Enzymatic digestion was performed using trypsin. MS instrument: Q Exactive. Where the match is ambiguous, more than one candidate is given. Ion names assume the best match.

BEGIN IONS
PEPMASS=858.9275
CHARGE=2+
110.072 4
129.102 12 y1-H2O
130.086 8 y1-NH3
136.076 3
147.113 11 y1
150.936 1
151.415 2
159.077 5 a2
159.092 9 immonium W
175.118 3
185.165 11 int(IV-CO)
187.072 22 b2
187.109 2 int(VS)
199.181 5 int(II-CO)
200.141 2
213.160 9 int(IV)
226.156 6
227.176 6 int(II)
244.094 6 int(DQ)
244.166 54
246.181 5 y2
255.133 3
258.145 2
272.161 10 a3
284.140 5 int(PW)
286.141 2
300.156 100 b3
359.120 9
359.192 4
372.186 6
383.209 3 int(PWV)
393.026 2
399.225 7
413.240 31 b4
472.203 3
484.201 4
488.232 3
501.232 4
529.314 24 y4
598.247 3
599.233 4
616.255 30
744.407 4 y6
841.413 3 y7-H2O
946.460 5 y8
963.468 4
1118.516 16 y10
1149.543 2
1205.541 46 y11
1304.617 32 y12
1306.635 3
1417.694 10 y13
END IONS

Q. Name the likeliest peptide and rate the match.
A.
1) DAIIVSGDSDQSPWVK [very strong, 99%]